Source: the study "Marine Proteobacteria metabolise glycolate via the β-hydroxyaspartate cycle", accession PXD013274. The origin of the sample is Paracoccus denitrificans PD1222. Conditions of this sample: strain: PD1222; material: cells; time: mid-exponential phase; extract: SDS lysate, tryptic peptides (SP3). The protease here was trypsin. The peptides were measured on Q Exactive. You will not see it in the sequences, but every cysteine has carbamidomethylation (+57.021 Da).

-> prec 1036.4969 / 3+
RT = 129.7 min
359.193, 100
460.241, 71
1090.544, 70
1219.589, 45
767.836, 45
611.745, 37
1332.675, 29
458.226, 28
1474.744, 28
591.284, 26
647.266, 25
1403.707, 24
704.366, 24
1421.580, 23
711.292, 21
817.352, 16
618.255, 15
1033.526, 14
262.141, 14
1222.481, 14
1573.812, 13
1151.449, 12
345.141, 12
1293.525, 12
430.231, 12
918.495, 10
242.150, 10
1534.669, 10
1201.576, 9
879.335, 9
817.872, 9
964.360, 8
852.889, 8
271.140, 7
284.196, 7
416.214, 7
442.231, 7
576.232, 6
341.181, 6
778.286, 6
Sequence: AASDICCTSANAAQIVAALEGDTIIMTPDK (near certain, 99%)
Formula: C128H215N35O48S3 | Explained intensity: 79% | Organism: Paracoccus denitrificans | Measured neutral mass: 3106.469 Da | Order not fixed by the main ion series: A1-D4, S9-N11, T23-I24, D29-K30
Annotation:
242.150  int QI
262.141  y2
271.140  int AAQ
284.196  int IVA
341.181  y3-H2O
345.141  b4
359.193  y3
430.231  a5
442.231  y4-H2O
458.226  b5
460.241  y4
591.284  y5
618.255  b6
704.366  y6
778.286  b7
879.335  b8
918.495  y8
1033.526  y9
1090.544  y10
1151.449  b11
1201.576  y11-H2O
1219.589  y11
1222.481  b12
1293.525  b13
1332.675  y12
1403.707  y13
1421.580  b14
1474.744  y14
1534.669  b15
1573.812  y15